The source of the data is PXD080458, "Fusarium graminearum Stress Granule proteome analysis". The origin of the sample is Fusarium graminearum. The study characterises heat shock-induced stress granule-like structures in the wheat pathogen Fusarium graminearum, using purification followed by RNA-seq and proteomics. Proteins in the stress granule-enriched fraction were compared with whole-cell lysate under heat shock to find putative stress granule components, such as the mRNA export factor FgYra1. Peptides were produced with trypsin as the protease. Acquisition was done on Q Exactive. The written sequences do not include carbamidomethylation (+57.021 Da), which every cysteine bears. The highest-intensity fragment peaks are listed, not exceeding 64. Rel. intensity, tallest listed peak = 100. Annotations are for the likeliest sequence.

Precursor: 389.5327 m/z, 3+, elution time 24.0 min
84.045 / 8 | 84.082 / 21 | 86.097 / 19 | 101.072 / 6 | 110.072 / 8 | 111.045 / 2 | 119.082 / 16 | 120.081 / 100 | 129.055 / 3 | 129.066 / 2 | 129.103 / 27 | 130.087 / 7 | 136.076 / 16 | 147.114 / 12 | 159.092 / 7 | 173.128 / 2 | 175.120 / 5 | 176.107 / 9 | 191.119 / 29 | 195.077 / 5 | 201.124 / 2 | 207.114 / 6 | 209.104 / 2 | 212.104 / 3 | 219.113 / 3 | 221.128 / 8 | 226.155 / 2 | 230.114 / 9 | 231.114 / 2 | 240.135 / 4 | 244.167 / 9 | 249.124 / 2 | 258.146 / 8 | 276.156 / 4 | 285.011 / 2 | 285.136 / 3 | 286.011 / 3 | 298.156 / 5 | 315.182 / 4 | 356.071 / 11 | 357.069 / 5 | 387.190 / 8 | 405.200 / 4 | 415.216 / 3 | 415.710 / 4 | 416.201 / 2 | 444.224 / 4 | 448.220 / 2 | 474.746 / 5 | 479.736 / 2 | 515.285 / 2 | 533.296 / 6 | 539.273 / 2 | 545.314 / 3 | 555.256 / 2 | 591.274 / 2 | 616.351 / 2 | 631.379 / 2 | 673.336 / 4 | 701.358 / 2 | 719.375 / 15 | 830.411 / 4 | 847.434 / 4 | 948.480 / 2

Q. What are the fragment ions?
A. y1 (147.11), y2 (276.16), y3 (405.20), y4 (533.30), y5 (719.38), y6 (847.43), y7 (948.48), y7++ (474.75), b2 (219.11), b4 (448.22), y1-H2O (129.10), y1-NH3 (130.09), y2-H2O (258.15), y3-H2O (387.19), y4-H2O (515.29), y5-H2O (701.36), y6-NH3 (830.41), y6-H2O++ (415.22), y6-NH3++ (415.71), y8-H2O++ (539.27), a2 (191.12), int(TQ-H2O) (212.10), int(FT-CO) (221.13), int(TQ) (230.11), int(FT-H2O) (231.11), int(FT) (249.12), int(WK) (315.18), int(WKE) (444.22), imm E-H2O (84.05), imm K-NH3 (84.08), imm Q (101.07), imm F (120.08), imm W (159.09)

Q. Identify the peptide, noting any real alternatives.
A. AFTQWKEEK
Conf.: 99%

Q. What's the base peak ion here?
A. The peak at m/z 120.081 is assigned to imm F, which represents the immonium ion of phenylalanine.

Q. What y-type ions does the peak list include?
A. y1, y2, y3, y4, y5, y6 and y7.

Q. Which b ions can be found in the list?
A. b2 and b4.